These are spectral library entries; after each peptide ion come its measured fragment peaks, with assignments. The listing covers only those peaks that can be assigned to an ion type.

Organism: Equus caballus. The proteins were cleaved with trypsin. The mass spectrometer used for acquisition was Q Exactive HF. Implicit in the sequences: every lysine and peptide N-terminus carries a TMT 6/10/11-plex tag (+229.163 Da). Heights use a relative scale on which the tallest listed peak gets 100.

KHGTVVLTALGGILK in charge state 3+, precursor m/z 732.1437
540.850[100] (b6^2); 491.316[81] (b5^2); 716.486[81] (y5)
638.910[64] (b8-H2O^2); 597.392[54] (b7^2); 376.275[52] (y1)
230.170[49] (whole tag); 489.360[45] (y2); 441.781[43] (b4^2)
829.570[33] (y6); 647.916[32] (b8^2); 659.464[26] (y4)
674.429[25] (b9-H2O^2); 683.434[23] (b9^2); 1001.655[23] (y8)
900.607[21] (y7); 1114.739[11] (y9); 602.443[9] (y3)
587.428[8] (b1); 391.257[8] (b3^2); 1080.693[7] (b6)
981.624[6] (b5); 482.311[6] (b5-H2O^2); 110.072[6] (imm H)
362.747[5] (b2^2); 796.998[5] (b12^2); 739.977[5] (b10^2)
1213.807[5] (y10); 228.134[5] (LGG internal); 768.487[4] (b11^2)
432.777[4] (b4-H2O^2); 882.554[4] (b4); 724.488[4] (b2)
1193.781[3] (b7); 173.092[3] (TA internal); 983.644[3] (y8-H2O)
726.142[2] (precursor-H2O^3); 953.630[2] (a5); 531.846[2] (b6-H2O^2)
How sure: 0.99

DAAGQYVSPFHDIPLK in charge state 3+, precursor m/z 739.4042
110.072[100] (imm H); 586.412[53] (y3); 376.276[44] (y1)
230.170[41] (whole tag); 672.351[27] (b5); 489.360[25] (y2)
835.414[20] (b6); 136.076[19] (imm Y); 217.134[15] (PF-CO internal)
934.483[13] (b7); 253.093[13] (HD internal); 1021.515[12] (b8)
699.497[11] (y4); 759.365[9] (b12^2); 814.523[9] (y5)
497.214[9] (PFHD internal); 245.128[8] (PF internal); 487.271[6] (b3)
120.081[6] (imm F); 544.293[5] (b4); 345.197[5] (b1)
1003.503[5] (b8-H2O); 1265.635[5] (b10); 644.357[4] (a5)
807.420[4] (a6); 416.234[4] (b2); 185.092[3] (SP internal)
366.177[3] (HDI internal); 400.161[3] (FHD internal); 855.927[3] (b14-NH3^2)
951.583[3] (y6); 476.295[3] (y6^2); 332.160[3] (SPF internal)
157.097[2] (SP-CO internal); 906.485[2] (a7); 1237.643[2] (a10)
993.515[2] (a8); 382.187[2] (PFH internal); 1195.703[2] (y8)
610.295[2] (PFHDI internal)
How sure: 0.99

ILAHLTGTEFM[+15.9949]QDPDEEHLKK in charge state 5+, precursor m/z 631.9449
727.424[100] (y8^2); 110.072[81] (imm H); 527.376[61] (b3)
583.342[52] (b9^2); 230.170[42] (whole tag); 332.721[42] (b4^2)
120.081[41] (imm F); 376.276[34] (y1); 664.434[29] (b4)
574.338[26] (b9-H2O^2); 485.285[25] (y8^3); 621.385[24] (y6^2)
492.342[24] (y4^2); 678.898[22] (y7^2); 509.816[21] (b8-H2O^2)
656.876[20] (b10^2); 423.812[18] (y3^2); 556.863[15] (y5^2)
456.338[13] (b2); 389.263[13] (b5^2); 439.787[13] (b6^2)
367.270[13] (y2^2); 213.087[12] (DP internal); 784.937[12] (y9^2)
518.821[11] (b8^2); 468.298[11] (b7^2); 343.254[9] (b1)
777.519[9] (b5); 840.460[9] (y10-NH3^2); 647.872[8] (b10-H2O^2)
636.440[8] (a4); 733.533[7] (y2); 612.380[7] (y6-H2O^2)
430.781[6] (b6-H2O^2); 185.092[6] (DP-CO internal); 244.093[5] (QD internal)
328.564[5] (y4^3); 459.293[5] (b7-H2O^2); 848.966[5] (y10^2)
718.419[5] (y8-H2O^2); 342.130[5] (PDE internal); 391.128[5] (M[+15.9949]QD internal)
608.231[4] (PDEEH internal); 730.393[4] (b11^2); 846.618[4] (y3)
159.076[4] (TG internal); 315.259[4] (a1); 547.859[4] (y5-H2O^2)
276.102[4] (M[+15.9949]Q internal); 295.111[3] (FM[+15.9949] internal); 471.172[3] (PDEE internal)
878.567[3] (b6)
How sure: 0.99